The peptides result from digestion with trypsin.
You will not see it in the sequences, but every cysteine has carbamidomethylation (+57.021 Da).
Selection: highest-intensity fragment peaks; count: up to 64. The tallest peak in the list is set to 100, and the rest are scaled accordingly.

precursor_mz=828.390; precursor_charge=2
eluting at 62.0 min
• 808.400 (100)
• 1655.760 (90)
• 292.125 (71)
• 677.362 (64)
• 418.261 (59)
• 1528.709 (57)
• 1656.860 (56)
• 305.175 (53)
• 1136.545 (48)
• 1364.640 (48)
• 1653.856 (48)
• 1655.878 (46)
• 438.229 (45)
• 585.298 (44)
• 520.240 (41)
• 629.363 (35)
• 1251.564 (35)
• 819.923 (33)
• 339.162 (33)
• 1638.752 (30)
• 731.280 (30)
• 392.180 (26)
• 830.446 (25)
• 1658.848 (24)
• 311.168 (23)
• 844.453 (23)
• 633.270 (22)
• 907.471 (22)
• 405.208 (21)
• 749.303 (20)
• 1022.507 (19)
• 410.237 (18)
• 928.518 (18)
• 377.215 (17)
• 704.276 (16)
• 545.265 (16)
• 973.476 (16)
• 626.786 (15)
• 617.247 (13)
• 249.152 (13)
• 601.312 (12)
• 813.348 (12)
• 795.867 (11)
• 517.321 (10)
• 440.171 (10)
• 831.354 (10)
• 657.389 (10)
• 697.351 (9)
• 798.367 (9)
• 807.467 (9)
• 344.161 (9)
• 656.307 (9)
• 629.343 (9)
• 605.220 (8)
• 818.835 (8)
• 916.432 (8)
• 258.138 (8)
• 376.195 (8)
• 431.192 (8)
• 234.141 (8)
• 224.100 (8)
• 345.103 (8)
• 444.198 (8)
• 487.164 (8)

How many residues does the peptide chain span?
Peptide length = 15 residues.

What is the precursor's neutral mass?
1654.765 Da, which is the difference m/z − 1.00728 multiplied by 2.

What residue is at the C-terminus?
Lysine (K)

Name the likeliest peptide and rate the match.
GAYLDNDVMCVLGTK
Confidence: 0.99
Competing matches: nothing close

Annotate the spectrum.
y3 = 305.175, y4 = 418.261, y5 = 517.321, y6 = 677.362, y7 = 808.400, y8 = 907.471, y9 = 1022.507, y10 = 1136.545, y11 = 1251.564, y12 = 1364.640, b3 = 292.125, b4 = 405.208, b5 = 520.240, b7 = 749.303, b6-NH3 = 617.247, b8-NH3 = 831.354, a4 = 377.215, precursor = 1655.760, int. DND = 345.103, int. YLD = 392.180

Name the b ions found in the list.
b3, b4, b5 and b7.